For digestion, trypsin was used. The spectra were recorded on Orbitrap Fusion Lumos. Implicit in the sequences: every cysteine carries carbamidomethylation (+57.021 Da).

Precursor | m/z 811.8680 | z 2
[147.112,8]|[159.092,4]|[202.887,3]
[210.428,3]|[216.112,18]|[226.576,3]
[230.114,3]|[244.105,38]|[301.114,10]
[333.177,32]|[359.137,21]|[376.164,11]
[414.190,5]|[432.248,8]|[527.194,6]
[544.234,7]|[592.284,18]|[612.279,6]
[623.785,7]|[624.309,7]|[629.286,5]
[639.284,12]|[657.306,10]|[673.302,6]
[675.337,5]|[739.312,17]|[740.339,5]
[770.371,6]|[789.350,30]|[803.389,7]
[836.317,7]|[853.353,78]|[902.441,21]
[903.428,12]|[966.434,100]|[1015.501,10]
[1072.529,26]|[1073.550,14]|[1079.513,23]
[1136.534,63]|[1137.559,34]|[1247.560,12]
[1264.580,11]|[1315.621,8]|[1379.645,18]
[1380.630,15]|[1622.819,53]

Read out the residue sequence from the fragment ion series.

The precursor appears at m/z 811.8680 with charge 2+; its neutral mass is 1621.721 Da.

The y series is read from the C-terminus and starts from water plus a proton (19.018):
y1 147.112: +128.094 = K
y? 333.177: +186.065 = possibly W, or A + D, or E + G
y? 432.248: +99.071 = V
y? 592.284: +160.036 = C(+57.02)
y? 739.312: +147.028 = M(+15.99)
y? 853.353: +114.041 = N
y? 966.434: +113.081 = L/I
y? 1079.513: +113.079 = L/I
y? 1136.534: +57.021 = G
y? 1264.580: +128.046 = Q
From the last y ion to the intact peptide (MH+): 358.15 = an unread stretch

b series read N-terminus first; origin at a proton (1.007):
b2 244.105: +243.098 = possibly D + Q, or E + N, or G + W
b3 359.137: +115.032 = D
b? 657.306: +298.169 = an unread stretch
b? 770.371: +113.065 = L/I

Result: (243.098 Da)DQGLLNM(+15.99)CV(186.065 Da)K, incomplete where a mass is shown. Each L may be isoleucine.

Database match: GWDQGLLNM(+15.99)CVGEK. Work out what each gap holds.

243.098: GW, 243.101 by calculation
186.065: GE, 186.064 by calculation
Its calculated mass is 1621.723 Da, and the precursor gives 1621.721.

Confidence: 99%
Identified fragments: 147.112 y1+, 159.092 imm(W), 216.112 a2+, 244.105 b2+, 301.114 int DQG, 333.177 y3+, 359.137 b3+, 432.248 y4+, 527.194 b5-NH3+, 592.284 y5+, 639.284 b6-H2O+, 657.306 b6+, 739.312 y6+, 770.371 b7+, 789.350 y7-CH4SO+, 836.317 y7-NH3+, 853.353 y7+, 902.441 y8-CH4SO+, 966.434 y8+, 1079.513 y9+, 1136.534 y10+, 1247.560 y11-NH3+, 1264.580 y11+, 1315.621 y12-CH4SO+, 1379.645 y12+